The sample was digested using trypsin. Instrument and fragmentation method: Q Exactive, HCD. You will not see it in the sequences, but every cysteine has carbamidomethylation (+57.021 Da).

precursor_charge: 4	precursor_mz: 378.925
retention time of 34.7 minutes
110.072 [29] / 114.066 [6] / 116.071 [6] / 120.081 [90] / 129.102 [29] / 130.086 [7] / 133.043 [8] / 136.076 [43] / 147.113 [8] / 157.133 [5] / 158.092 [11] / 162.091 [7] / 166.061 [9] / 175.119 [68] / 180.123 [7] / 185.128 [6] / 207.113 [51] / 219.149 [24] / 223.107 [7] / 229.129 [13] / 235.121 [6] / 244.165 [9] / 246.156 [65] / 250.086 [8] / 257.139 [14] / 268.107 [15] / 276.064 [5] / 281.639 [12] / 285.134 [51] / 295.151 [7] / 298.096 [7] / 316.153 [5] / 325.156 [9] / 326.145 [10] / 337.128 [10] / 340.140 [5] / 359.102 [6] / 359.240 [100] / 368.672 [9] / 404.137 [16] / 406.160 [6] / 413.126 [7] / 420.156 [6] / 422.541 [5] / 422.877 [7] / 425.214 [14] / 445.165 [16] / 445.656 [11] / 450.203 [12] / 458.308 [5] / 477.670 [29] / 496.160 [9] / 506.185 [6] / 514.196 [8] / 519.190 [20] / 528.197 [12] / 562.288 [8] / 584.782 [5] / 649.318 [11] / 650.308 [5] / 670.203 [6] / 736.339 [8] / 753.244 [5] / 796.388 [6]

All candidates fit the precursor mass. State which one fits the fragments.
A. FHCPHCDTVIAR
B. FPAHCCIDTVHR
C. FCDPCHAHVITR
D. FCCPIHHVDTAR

(A)

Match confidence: near certain, 99%
Marked peaks:
- imm H, 110.072
- imm F, 120.081
- imm C(cam), 133.043
- internal-IA-CO, 157.133
- y1-NH3, 158.092
- y1, 175.119
- y3²⁺, 180.123
- internal-IA, 185.128
- y2-NH3, 229.129
- internal-PH, 235.121
- y2, 246.156
- a2, 257.139
- internal-CD, 276.064
- b2, 285.134
- internal-HC, 298.096
- internal-DTV, 316.153
- b5²⁺, 340.140
- y3, 359.240
- internal-HCD, 413.126
- b6²⁺, 420.156
- b3, 445.165
- y4, 458.308
- b7²⁺, 477.670
- b8-H2O²⁺, 519.190
- b8²⁺, 528.197